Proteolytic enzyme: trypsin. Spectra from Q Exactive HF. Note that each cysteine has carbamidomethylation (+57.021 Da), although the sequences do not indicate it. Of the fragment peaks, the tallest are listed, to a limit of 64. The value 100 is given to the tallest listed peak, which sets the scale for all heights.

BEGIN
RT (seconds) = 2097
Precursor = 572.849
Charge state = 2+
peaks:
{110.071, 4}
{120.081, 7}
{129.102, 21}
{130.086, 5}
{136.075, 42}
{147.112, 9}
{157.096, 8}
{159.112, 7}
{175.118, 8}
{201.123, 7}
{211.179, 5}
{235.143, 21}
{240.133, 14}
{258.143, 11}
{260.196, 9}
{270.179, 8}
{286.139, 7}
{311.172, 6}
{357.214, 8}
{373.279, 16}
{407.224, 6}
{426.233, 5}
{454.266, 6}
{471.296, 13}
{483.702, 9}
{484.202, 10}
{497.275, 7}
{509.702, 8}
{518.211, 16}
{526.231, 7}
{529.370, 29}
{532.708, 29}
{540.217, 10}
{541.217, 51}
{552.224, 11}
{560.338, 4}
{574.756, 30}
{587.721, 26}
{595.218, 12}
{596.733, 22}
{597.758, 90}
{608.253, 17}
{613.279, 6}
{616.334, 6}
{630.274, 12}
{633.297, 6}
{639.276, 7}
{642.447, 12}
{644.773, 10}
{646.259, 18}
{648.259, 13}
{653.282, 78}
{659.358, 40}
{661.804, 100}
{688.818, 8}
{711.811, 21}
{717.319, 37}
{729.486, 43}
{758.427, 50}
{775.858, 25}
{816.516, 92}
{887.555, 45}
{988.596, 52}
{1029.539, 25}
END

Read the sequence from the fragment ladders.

Taking the precursor at m/z 572.849 with its charge of 2+, we get a neutral mass of 1143.683 Da.

In the y series, reading runs from the C-terminus and begins at water plus a proton (19.018):
y1 147.112: +128.094 = K
y2 260.196: +113.084 = L/I
y3 373.279: +113.083 = L/I
y ion 529.370: +156.091 = a gap (could be R, or G + V, in either order)
y ion 642.447: +113.077 = L/I
y ion 729.486: +87.039 = S
y ion 816.516: +87.030 = S
y ion 887.555: +71.039 = A
y ion 988.596: +101.041 = T
From the last y ion to the intact peptide (MH+): 156.09 = a gap (could be R, or G + V, in either order)

Take a proton (1.007) as the start and read the b series from the N-terminus:
b ion 157.096: +156.089 = a gap (could be R, or G + V, in either order)
b ion 258.143: +101.047 = T
b ion 616.334: +358.191 = a gap (residues unknown)

So far the sequence reads [156.089]TASSL[156.091]LLK, with masses in place of the unread parts. L is written for L/I.

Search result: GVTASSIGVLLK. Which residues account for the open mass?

- GV: calculated 156.090, observed 156.089
- GV: calculated 156.090, observed 156.091
Its calculated mass is 1143.686 Da, and the precursor gives 1143.683.

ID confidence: very strong
Peak annotations: [(816.52, "y8"), (988.60, "y10"), (887.56, "y9"), (729.49, "y7"), (529.37, "y5"), (129.10, "a2"), (373.28, "y3"), (240.13, "b3-H2O"), (642.45, "y6"), (258.14, "b3"), (147.11, "y1"), (260.20, "y2"), (157.10, "b2"), (357.21, "internal SIGV"), (270.18, "internal IGV"), (616.33, "b7"), (311.17, "b4-H2O"), (130.09, "y1-NH3")]